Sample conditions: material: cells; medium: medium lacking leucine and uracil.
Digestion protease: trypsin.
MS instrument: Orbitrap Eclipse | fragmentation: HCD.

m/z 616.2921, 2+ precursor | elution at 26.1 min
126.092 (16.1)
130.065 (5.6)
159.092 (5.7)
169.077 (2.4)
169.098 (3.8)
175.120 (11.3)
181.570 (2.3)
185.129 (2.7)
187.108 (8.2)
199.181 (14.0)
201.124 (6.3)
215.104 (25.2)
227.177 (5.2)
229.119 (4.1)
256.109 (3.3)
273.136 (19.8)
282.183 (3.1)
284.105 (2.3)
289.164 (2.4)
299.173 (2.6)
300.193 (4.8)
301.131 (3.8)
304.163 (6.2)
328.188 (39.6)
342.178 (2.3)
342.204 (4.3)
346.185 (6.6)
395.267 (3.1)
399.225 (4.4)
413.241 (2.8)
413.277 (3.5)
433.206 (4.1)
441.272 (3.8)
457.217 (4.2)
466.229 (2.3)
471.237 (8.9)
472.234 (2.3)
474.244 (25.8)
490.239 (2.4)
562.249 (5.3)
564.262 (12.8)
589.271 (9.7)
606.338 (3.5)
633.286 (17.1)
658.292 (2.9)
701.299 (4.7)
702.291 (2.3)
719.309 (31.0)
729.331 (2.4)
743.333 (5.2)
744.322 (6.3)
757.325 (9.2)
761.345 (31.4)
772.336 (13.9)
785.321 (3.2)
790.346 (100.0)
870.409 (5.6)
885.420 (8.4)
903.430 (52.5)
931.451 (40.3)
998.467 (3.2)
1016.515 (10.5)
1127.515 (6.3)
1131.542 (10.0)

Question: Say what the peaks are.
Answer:
126.092 immonium K(ac)-NH3
159.092 immonium W
175.120 y1
273.136 a2
284.105 b2-NH3
301.131 b2
304.163 y2
433.206 y3
466.229 y7²⁺
471.237 b3
562.249 y4
633.286 y5
743.333 y6-H2O
744.322 y6-NH3
761.345 y6
931.451 y7

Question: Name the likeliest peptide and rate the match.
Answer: NWK[Acetyl]QAEEER
Estimated confidence: 99%

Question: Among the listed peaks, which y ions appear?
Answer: y1, y2, y3, y4, y5, y6 and y7.

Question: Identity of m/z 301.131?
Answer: The peak at m/z 301.131 comes from b2, that is, the first 2 residues (NW), charge 1+.

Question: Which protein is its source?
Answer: Eukaryotic translation initiation factor 3 subunit G (TIF35, Q04067), residues 86 to 94.